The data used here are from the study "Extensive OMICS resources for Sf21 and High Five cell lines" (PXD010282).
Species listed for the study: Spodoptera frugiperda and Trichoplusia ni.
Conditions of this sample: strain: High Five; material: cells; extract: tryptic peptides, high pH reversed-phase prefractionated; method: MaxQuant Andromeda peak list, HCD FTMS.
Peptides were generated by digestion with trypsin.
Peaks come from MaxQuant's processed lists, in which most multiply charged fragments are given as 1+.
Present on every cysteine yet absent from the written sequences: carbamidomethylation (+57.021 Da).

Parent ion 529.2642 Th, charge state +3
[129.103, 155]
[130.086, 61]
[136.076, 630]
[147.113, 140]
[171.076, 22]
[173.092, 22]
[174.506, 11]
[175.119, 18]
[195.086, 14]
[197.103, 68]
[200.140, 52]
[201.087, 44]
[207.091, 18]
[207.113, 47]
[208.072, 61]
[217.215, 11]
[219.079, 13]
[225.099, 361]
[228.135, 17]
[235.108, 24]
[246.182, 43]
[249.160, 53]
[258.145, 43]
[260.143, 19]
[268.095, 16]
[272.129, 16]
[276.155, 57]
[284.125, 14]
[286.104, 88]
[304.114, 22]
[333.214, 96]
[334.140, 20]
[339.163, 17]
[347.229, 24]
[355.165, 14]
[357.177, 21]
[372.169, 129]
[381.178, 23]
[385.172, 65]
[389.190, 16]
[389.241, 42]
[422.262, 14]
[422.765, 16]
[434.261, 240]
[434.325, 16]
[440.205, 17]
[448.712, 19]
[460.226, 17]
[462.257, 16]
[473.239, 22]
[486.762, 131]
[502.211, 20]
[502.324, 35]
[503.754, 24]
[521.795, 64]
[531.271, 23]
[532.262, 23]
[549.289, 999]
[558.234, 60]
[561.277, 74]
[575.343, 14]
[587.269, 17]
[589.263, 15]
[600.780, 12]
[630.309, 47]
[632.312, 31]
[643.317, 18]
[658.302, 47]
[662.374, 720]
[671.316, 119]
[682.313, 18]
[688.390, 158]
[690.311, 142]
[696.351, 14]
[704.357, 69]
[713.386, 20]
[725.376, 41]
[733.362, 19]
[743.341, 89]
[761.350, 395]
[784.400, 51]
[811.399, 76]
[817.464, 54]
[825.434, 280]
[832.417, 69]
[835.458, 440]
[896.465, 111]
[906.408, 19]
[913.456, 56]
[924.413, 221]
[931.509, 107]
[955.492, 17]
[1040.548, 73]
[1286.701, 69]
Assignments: 147.11 is y1 +K, 246.18 is y2 +V, 333.21 is y3 +S, 434.26 is y4 +T, 549.29 is y5 +N[Deamidated], 662.37 is y6 +L, 825.43 is y7 +Y, 896.47 is y8 +A, 260.14 is b2 +MK, 389.19 is b3 +E, 690.31 is b6 +TAE, 761.35 is b7 +A, 381.18 is b7^2+, 924.41 is b8 +Y, 129.10 is y1-H2O, 130.09 is y1-NH3, 532.26 is y5-NH3, 743.34 is b7-H2O, 906.41 is b8-H2O, 173.09 is internal-TA, 201.09 is internal-AE, 207.11 is internal-AY-CO, 235.11 is internal-AY, 258.15 is internal-KE, 286.10 is internal-N[Deamidated]TS-H2O, 304.11 is internal-N[Deamidated]TS, 136.08 is Imm-Y
Leading candidate: MKETAEAYLN[Deamidated]TSVK
Certainty: 99%
Molecular formula: C68H112N16O25S
Monoisotopic mass: 1584.7705 Da
Cleavages seen: 10 of 13
Order not fixed by the main ion series: M1-K2, T4-E6